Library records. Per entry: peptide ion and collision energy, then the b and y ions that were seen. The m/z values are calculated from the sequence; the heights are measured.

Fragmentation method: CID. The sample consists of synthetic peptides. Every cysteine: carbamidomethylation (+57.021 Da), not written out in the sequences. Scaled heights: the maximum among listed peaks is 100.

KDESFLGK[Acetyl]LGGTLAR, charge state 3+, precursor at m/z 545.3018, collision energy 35
pic 1060.57 / 1 "b9";
pic 947.48 / 11 "b8";
pic 914.54 / 2 "y9";
pic 777.38 / 3 "b7";
pic 753.40 / 1 "y14++";
pic 730.39 / 8 "b14++";
pic 720.36 / 8 "b6";
pic 695.89 / 6 "y13++";
pic 694.87 / 15 "b13++";
pic 687.41 / 18 "y7";
pic 638.33 / 8 "b12++";
pic 631.37 / 1 "y12++";
pic 607.27 / 5 "b5";
pic 587.85 / 12 "y11++";
pic 574.33 / 68 "y6";
pic 559.30 / 17 "b10++";
pic 530.79 / 100 "b9++";
pic 517.31 / 53 "y5";
pic 514.32 / 4 "y10++";
pic 474.25 / 32 "b8++";
pic 460.20 / 10 "b4";
pic 457.77 / 8 "y9++";
pic 429.26 / 3 "y8++";
pic 389.19 / 1 "b7++";
pic 373.17 / 1 "b3";
pic 359.24 / 6 "y3";
pic 344.21 / 6 "y7++";
pic 287.67 / 2 "y6++";
pic 246.16 / 6 "y2";
pic 230.61 / 1 "b4++";
pic 175.12 / 3 "y1"

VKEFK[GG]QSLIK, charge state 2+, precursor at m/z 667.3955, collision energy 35
pic 1187.68 / 45 "b9";
pic 1106.62 / 100 "y8";
pic 1074.59 / 22 "b8";
pic 977.58 / 60 "y7";
pic 961.51 / 9 "b7";
pic 874.48 / 16 "b6";
pic 830.51 / 25 "y6";
pic 746.42 / 14 "b5";
pic 617.86 / 72 "y9++";
pic 594.34 / 19 "b9++";
pic 588.37 / 23 "y5";
pic 553.81 / 5 "y8++";
pic 537.80 / 16 "b8++";
pic 504.28 / 9 "b4";
pic 489.29 / 2 "y7++";
pic 481.26 / 2 "b7++";
pic 460.31 / 22 "y4";
pic 415.76 / 3 "y6++";
pic 373.28 / 5 "y3";
pic 357.21 / 18 "b3";
pic 260.20 / 10 "y2";
pic 228.17 / 11 "b2"

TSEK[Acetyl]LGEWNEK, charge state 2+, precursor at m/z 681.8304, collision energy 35
pic 1216.55 / 6 "b10";
pic 1174.57 / 5 "y9";
pic 1087.51 / 4 "b9";
pic 1045.53 / 15 "y8";
pic 973.46 / 8 "b8";
pic 875.43 / 44 "y7";
pic 787.38 / 11 "b7";
pic 762.34 / 100 "y6";
pic 705.32 / 12 "y5";
pic 658.34 / 5 "b6";
pic 631.31 / 4 "y10++";
pic 601.32 / 31 "b5";
pic 587.79 / 21 "y9++";
pic 576.28 / 27 "y4";
pic 523.27 / 3 "y8++";
pic 488.24 / 17 "b4";
pic 390.20 / 12 "y3";
pic 318.13 / 1 "b3";
pic 276.16 / 2 "y2"

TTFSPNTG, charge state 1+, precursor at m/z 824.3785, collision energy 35
pic 749.35 / 26 "b7";
pic 723.33 / 1 "y7";
pic 648.30 / 12 "b6";
pic 622.28 / 24 "y6";
pic 534.26 / 2 "b5";
pic 475.21 / 38 "y5";
pic 437.20 / 6 "b4";
pic 388.18 / 100 "y4";
pic 291.13 / 1 "y3"

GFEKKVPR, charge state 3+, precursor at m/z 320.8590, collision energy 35
pic 590.33 / 8 "b5";
pic 499.34 / 11 "y4";
pic 452.27 / 7 "y7++";
pic 393.73 / 3 "b7++";
pic 378.74 / 37 "y6++";
pic 371.24 / 16 "y3";
pic 345.20 / 36 "b6++";
pic 334.14 / 6 "b3";
pic 314.22 / 77 "y5++";
pic 295.67 / 3 "b5++";
pic 272.17 / 100 "y2";
pic 250.17 / 4 "y4++";
pic 205.10 / 32 "b2";
pic 186.12 / 9 "y3++";
pic 175.12 / 9 "y1";
pic 136.59 / 6 "y2++"

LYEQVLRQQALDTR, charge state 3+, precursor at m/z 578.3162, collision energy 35
pic 902.51 / 3 "b7";
pic 831.43 / 6 "y7";
pic 810.43 / 12 "y13++";
pic 746.41 / 8 "b6";
pic 729.39 / 100 "b12++";
pic 703.37 / 4 "y6";
pic 671.88 / 10 "b11++";
pic 664.38 / 15 "y11++";
pic 633.32 / 7 "b5";
pic 615.34 / 37 "b10++";
pic 600.35 / 12 "y10++";
pic 550.81 / 33 "y9++";
pic 534.26 / 3 "b4";
pic 515.79 / 7 "b8++";
pic 504.28 / 19 "y4";
pic 494.27 / 19 "y8++";
pic 451.76 / 7 "b7++";
pic 416.22 / 1 "y7++";
pic 406.20 / 3 "b3";
pic 391.19 / 4 "y3";
pic 277.15 / 11 "b2";
pic 276.17 / 21 "y2"

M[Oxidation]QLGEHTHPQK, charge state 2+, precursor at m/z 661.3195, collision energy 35
pic 1047.47 / 22 "b9";
pic 1046.54 / 27 "y9";
pic 950.41 / 100 "b8";
pic 933.45 / 59 "y8";
pic 813.36 / 14 "b7";
pic 747.39 / 22 "y6";
pic 712.31 / 11 "b6";
pic 610.33 / 22 "y5";
pic 588.27 / 59 "b10++";
pic 575.25 / 14 "b5";
pic 523.77 / 11 "y9++";
pic 509.28 / 16 "y4";
pic 475.71 / 5 "b8++";
pic 389.19 / 22 "b3";
pic 372.22 / 73 "y3";
pic 276.10 / 16 "b2";
pic 275.17 / 5 "y2"

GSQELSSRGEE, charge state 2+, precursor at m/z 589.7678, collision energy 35
pic 1031.48 / 58 "b10";
pic 906.42 / 22 "y8";
pic 902.43 / 14 "b9";
pic 845.41 / 52 "b8";
pic 777.37 / 38 "y7";
pic 689.31 / 5 "b7";
pic 664.29 / 100 "y6";
pic 602.28 / 11 "b6";
pic 577.26 / 38 "y5";
pic 561.26 / 3 "y10++";
pic 517.74 / 27 "y9++";
pic 516.24 / 83 "b10++";
pic 515.25 / 50 "b5";
pic 490.23 / 17 "y4";
pic 451.72 / 4 "b9++";
pic 423.21 / 4 "b8++";
pic 402.16 / 18 "b4";
pic 334.12 / 17 "y3";
pic 277.10 / 3 "y2";
pic 273.12 / 4 "b3"

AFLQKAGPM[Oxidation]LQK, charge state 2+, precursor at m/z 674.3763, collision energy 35
pic 1201.64 / 12 "b11";
pic 1129.64 / 4 "y10";
pic 1073.58 / 12 "b10";
pic 1016.56 / 15 "y9";
pic 960.50 / 4 "b9";
pic 888.50 / 46 "y8";
pic 760.40 / 100 "y7";
pic 716.41 / 19 "b7";
pic 689.37 / 58 "y6";
pic 659.39 / 46 "b6";
pic 638.86 / 12 "y11++";
pic 632.34 / 27 "y5";
pic 601.32 / 8 "b11++";
pic 588.35 / 12 "b5";
pic 565.32 / 46 "y10++";
pic 508.78 / 8 "y9++";
pic 460.26 / 15 "b4";
pic 388.26 / 8 "y3";
pic 332.20 / 19 "b3";
pic 219.11 / 15 "b2"

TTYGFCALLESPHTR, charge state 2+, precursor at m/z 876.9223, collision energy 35
pic 1578.73 / 6 "b14";
pic 1550.74 / 3 "y13";
pic 1477.68 / 6 "b13";
pic 1387.68 / 9 "y12";
pic 1330.66 / 6 "y11";
pic 1243.57 / 11 "b11";
pic 1183.59 / 41 "y10";
pic 1156.53 / 14 "b10";
pic 1027.49 / 9 "b9";
pic 1023.56 / 31 "y9";
pic 952.52 / 34 "y8";
pic 914.41 / 8 "b8";
pic 839.44 / 74 "y7";
pic 826.40 / 7 "y14++";
pic 801.32 / 4 "b7";
pic 789.87 / 2 "b14++";
pic 775.87 / 58 "y13++";
pic 739.34 / 2 "b13++";
pic 730.29 / 3 "b6";
pic 726.35 / 72 "y6";
pic 694.34 / 19 "y12++";
pic 665.83 / 4 "y11++";
pic 597.31 / 100 "y5";
pic 592.30 / 5 "y10++";
pic 570.26 / 3 "b5";
pic 512.28 / 1 "y9++";
pic 510.28 / 66 "y4";
pic 476.76 / 1 "y8++";
pic 423.19 / 1 "b4";
pic 413.23 / 6 "y3";
pic 276.17 / 3 "y2"